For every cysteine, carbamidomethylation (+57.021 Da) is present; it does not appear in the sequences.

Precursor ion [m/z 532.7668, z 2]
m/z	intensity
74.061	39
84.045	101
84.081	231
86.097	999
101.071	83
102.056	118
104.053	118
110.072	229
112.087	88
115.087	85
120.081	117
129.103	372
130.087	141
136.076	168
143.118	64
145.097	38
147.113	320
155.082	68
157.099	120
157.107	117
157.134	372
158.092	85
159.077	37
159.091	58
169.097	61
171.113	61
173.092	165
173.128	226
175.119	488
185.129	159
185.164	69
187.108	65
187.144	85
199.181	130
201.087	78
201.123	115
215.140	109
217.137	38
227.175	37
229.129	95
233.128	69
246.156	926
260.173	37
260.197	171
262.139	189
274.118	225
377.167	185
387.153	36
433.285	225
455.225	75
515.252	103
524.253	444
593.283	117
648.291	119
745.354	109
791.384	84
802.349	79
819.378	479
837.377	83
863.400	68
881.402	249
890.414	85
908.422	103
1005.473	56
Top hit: RYSWPEAR [high]
Modifications: none | Monoisotopic mass: 1063.5199 Da | Precursor error: -0.8 ppm | Neutral mass: 1063.519 Da | Residues whose order the peaks leave open: Y2-W4, P5-E6
What each peak is: 175.119 (y1); 246.156 (y2); 908.422 (y7); 593.283 (b4); 819.378 (b6); 890.414 (b7); 157.107 (y1-H2O); 158.092 (y1-NH3); 229.129 (y2-NH3); 455.225 (y4-NH3); 802.349 (b6-NH3); 791.384 (a6); 524.253 (parent-NH3++); 84.045 (immonium E-H2O); 102.056 (immonium E); 112.087 (immonium R-NH3); 136.076 (immonium Y); 159.091 (immonium W)

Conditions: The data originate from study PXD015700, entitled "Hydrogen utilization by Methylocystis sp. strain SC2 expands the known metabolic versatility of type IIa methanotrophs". organism=Methylocystis hydrogenophila. Sample conditions: strain: SC2; material: cells. Digestion protease: trypsin. Data were collected on Q Exactive.